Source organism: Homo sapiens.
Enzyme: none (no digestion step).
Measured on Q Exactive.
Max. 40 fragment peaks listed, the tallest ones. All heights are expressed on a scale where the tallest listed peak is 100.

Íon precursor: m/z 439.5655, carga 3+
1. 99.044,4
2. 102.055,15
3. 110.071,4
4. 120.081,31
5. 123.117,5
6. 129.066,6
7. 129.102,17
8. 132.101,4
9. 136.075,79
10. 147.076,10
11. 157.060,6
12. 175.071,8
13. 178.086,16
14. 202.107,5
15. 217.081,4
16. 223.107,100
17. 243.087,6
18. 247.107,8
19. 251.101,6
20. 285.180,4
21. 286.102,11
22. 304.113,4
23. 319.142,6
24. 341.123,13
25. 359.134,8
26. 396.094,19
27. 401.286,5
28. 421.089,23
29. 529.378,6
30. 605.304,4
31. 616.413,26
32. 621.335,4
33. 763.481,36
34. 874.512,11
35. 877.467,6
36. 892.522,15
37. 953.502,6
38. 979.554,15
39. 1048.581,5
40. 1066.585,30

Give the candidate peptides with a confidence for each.
SYSSEFSKRLL
Match confidence: 99%
Competing matches: none close

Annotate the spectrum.
132.101 [y1], 401.286 [y3], 529.378 [y4], 616.413 [y5], 763.481 [y6], 892.522 [y7], 979.554 [y8], 1066.585 [y9], 251.101 [b2], 874.512 [y7-H2O], 1048.581 [y9-H2O], 223.107 [a2], 147.076 [SS-CO internal], 157.060 [SS-H2O internal], 175.071 [SS internal], 217.081 [SE internal], 286.102 [SSE-H2O internal], 304.113 [SSE internal], 102.055 [Imm-E], 120.081 [Imm-F], 136.075 [Imm-Y]

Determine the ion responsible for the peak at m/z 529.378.
You are looking at y4 at m/z 529.378, which corresponds to the last 4 residues (KRLL), charge 1+.

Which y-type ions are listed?
y1, y3, y4, y5, y6, y7, y8 and y9.

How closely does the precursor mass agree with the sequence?
The calculated value is m/z 439.5663, and the resulting error is -1.9 ppm.

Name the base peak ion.
Assignment for m/z 223.107: a2, i.e. the first 2 residues (SY), charge 1+, minus CO.